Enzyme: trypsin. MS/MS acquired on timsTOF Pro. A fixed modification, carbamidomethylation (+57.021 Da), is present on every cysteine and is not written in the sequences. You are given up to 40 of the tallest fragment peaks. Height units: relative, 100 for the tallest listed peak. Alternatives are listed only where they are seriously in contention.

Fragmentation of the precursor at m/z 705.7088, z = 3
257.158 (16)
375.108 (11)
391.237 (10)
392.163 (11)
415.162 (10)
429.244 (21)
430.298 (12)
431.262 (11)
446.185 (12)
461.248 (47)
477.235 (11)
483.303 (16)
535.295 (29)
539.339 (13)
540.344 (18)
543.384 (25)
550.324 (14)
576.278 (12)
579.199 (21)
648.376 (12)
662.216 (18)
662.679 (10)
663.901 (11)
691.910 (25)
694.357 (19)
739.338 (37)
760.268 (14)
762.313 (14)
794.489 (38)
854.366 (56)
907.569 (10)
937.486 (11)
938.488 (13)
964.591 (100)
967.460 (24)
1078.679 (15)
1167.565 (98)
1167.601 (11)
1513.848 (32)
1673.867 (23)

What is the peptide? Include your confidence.
- LQEACMGTFIGLNHLAVIK [99%]

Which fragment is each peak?
y9 = 964.59, y7 = 794.49, y14 = 1513.85, y5 = 543.38, y13^2+ = 691.91, y15 = 1673.87, y10^2+ = 539.34, y4 = 430.30, y17^2+ = 937.49, internal FIGL = 431.26, y8 = 907.57